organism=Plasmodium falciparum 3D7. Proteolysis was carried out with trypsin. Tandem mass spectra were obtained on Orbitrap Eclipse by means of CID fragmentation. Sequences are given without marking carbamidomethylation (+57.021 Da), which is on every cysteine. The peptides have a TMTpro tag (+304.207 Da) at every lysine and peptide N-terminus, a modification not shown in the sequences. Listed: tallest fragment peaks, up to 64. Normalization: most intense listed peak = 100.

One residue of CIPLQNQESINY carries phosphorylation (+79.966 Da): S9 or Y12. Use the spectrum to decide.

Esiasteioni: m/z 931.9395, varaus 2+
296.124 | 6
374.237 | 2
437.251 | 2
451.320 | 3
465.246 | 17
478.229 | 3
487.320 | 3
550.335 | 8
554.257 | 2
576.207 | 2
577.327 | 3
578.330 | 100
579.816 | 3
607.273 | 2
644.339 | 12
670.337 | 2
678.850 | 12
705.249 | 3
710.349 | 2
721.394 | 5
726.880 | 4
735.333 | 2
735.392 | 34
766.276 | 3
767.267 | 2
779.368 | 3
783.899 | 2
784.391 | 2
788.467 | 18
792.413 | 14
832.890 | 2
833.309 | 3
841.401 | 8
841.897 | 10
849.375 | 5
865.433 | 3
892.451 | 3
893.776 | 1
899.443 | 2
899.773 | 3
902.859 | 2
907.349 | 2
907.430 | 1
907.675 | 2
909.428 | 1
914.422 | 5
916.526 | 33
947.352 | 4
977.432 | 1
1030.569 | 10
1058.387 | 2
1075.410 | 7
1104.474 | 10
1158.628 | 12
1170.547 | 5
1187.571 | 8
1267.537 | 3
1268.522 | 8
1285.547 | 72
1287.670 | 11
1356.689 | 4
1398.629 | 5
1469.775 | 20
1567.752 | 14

The site is S9, and the peptide is written CIPLQNQES[+79.9663]INY. Compatible with y(2) at 296.124 and b(10) at 1567.752: S9. Not compatible: Y12.

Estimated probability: 0.99
Fragment annotation:
296.124: y(2)
437.251: a(1)
465.246: b(1)
478.229: y(4)-H3PO4
550.335: a(2)
576.207: y(4)
578.330: b(2)
607.273: y(5)-H3PO4
705.249: y(5)
710.349: int(PLQNQE)
735.333: y(6)-H3PO4
788.467: b(4)
833.309: y(6)
849.375: y(7)-H3PO4
916.526: b(5)
947.352: y(7)
977.432: y(8)-H3PO4
1030.569: b(6)
1058.387: y(8)-NH3
1075.410: y(8)
1158.628: b(7)
1187.571: y(10)-H3PO4
1267.537: y(10)-H2O
1268.522: y(10)-NH3
1285.547: y(10)
1287.670: b(8)
1356.689: b(9)-H3PO4
1398.629: y(11)
1469.775: b(10)-H3PO4
1567.752: b(10)